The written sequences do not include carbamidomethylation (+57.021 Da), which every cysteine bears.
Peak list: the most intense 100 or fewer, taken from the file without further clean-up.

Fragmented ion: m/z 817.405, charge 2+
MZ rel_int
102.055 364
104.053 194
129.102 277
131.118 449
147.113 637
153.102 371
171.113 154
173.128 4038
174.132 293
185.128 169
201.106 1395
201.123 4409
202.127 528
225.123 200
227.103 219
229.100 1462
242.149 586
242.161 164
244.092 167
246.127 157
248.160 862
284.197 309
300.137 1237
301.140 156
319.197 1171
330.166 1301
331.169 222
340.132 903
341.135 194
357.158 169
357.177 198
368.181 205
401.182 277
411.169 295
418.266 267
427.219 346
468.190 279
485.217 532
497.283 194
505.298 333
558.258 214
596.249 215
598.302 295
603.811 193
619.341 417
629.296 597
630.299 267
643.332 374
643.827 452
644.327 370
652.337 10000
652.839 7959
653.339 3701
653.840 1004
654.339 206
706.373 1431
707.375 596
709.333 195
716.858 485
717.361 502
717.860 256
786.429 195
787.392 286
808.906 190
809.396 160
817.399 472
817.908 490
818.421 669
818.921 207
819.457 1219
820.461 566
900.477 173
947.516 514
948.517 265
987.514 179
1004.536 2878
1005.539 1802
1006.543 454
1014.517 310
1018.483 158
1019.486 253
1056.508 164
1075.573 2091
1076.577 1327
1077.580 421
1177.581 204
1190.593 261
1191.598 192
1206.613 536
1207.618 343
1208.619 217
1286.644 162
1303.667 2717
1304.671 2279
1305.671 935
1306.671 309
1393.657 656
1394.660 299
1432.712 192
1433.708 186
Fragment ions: {"652.337": "y13++", "652.839": "y13++ iso1", "201.123": "b2", "173.128": "a2", "653.339": "y13++ iso2", "1004.536": "y10", "1303.667": "y13", "1304.671": "y13 iso1", "1075.573": "y11", "1005.539": "y10 iso1", "229.100": "PM internal", "706.373": "y7", "201.106": "PM-CO internal", "1076.577": "y11 iso1", "330.166": "b3", "300.137": "PMA internal", "819.457": "y8", "319.197": "y3", "653.840": "y13++ iso3", "1305.671": "y13 iso2", "248.160": "y2", "147.113": "y1", "629.296": "b6", "707.375": "y7 iso1", "242.149": "QL internal", "820.461": "y8 iso1", "1206.613": "y12", "485.217": "PMAGQ internal", "202.127": "b2 iso1", "947.516": "y9", "717.361": "y14++ iso1", "716.858": "y14++", "1006.543": "y10 iso2", "643.827": "y13-NH3++", "1077.580": "y11 iso2", "619.341": "y6", "643.332": "y13-H2O++", "644.327": "y13-NH3++ iso1", "102.055": "immonium E", "427.219": "b4", "1207.618": "y12 iso1", "505.298": "y5", "1306.671": "y13 iso3", "598.302": "PMAGQL internal", "174.132": "a2 iso1", "129.102": "y1-H2O", "418.266": "y4", "630.299": "b6 iso1", "948.517": "y9 iso1", "717.860": "y14++ iso2", "331.169": "b3 iso1", "227.103": "EP internal", "1208.619": "y12 iso2", "558.258": "b5", "104.053": "immonium M", "603.811": "y12++", "1432.712": "y14", "1433.708": "y14 iso1", "987.514": "y10-NH3", "357.158": "PMAG internal", "1286.644": "y13-NH3", "301.140": "PMA internal iso1", "171.113": "VA internal"}
Suggested sequence: SLEPMAGQLSNSVATK selected as M+1 [probable, 90%]
Explained intensity: 87%
Backbone bonds with an ion: 14 of 15
Stretches of unproven order: S1-L2

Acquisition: Species sampled: Homo sapiens. Sample details: material: cells; strain: 143B.TK- and its rho0 derivative (mixed); method: SILAC labelling, Q Exactive; silac mix: rho0 cells versus parental 143B.TK- cells. Proteins were digested with trypsin. Fragmentation | HCD.